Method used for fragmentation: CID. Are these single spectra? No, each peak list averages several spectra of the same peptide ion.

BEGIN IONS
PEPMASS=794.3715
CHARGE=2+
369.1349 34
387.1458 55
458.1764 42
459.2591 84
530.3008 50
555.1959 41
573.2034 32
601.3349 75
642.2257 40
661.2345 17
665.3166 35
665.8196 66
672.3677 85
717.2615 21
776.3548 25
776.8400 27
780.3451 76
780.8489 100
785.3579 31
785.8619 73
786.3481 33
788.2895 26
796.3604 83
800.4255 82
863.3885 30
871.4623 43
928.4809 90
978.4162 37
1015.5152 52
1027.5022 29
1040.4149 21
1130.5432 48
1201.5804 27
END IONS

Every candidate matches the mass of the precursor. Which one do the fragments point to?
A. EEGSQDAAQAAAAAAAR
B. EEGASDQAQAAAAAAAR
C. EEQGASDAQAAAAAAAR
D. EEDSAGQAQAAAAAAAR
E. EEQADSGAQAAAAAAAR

The answer is E.

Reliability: confident
Identified fragments: 928.48 is y11, 672.37 is y8, 459.26 is y5, 800.43 is y9, 601.33 is y7, 785.86 is prec-NH3²⁺, 387.15 is b3, 1015.52 is y12, 530.30 is y6, 1130.54 is y13, 871.46 is y10, 458.18 is b4, 555.20 is b5-H2O, 642.23 is b6-H2O, 665.32 is y15²⁺, 369.13 is b3-H2O, 573.20 is b5, 785.36 is prec-H2O²⁺, 1201.58 is y14, 788.29 is b8, 1040.41 is b11-H2O, 717.26 is b7